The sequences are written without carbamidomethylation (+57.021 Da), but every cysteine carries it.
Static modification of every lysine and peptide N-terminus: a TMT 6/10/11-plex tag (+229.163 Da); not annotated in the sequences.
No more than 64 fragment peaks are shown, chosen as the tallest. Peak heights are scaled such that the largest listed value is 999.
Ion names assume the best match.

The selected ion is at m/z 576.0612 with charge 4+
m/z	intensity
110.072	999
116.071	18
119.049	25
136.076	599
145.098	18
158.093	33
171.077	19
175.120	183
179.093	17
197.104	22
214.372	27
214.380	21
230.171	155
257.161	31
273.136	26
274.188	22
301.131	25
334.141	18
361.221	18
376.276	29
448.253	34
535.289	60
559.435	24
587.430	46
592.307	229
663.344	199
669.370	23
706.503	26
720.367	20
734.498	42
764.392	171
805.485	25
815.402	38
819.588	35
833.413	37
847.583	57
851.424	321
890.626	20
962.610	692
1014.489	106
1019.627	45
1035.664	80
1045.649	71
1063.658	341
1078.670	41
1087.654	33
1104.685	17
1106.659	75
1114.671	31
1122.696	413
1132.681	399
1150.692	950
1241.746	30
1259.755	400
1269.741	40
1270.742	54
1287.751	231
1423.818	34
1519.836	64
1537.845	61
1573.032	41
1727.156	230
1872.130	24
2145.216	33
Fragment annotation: [(110.072, "immonium H"), (136.076, "immonium Y"), (158.093, "y1-NH3+"), (175.120, "y1+"), (230.171, "cleaved tag"), (257.161, "y2-NH3+"), (273.136, "int HY-CO"), (274.188, "y2+"), (301.131, "int HY"), (361.221, "y3+"), (448.253, "y4+"), (535.289, "y5+"), (559.435, "a1+"), (587.430, "b1+"), (592.307, "y6+"), (663.344, "y7+"), (706.503, "a2+"), (734.498, "b2+"), (764.392, "y8+"), (819.588, "a3+"), (833.413, "y9-H2O+"), (847.583, "b3+"), (851.424, "y9+"), (962.610, "b4+"), (1014.489, "y10+"), (1035.664, "a5+"), (1045.649, "b5-H2O+"), (1063.658, "b5+"), (1122.696, "a6+"), (1132.681, "b6-H2O+"), (1150.692, "b6+"), (1259.755, "a7+"), (1269.741, "b7-H2O+"), (1270.742, "b7-H2O+ iso1"), (1287.751, "b7+"), (1519.836, "b9-H2O+"), (1537.845, "b9+")]
Peptide candidates:
  KFLDTSHYSTAGSSSVR	99%
Chemical formula: C95[13C]8H163N25[15N]2O32
Theoretical neutral mass: 2300.2167 Da
Share of listed intensity explained: 88%
Backbone bonds with an ion: 16 of 16
Protein's organism: Homo sapiens

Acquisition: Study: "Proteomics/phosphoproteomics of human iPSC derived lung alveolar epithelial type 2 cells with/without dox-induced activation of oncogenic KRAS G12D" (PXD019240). Source organism: Homo sapiens. Experimental condition: strain: iPSC line with NKX2-1 GFP and SFTPC tdTomato reporters; material: iPSC-derived alveolar epithelial type 2 cells; genotype: doxycycline-inducible KRAS G12D in AAVS1; extract: whole proteome; tmt mix: doxycycline vs vehicle. The proteins underwent trypsin digestion. Source instrument: Q Exactive HF-X. Charge deconvolution was applied to those fragments whose charge was readable.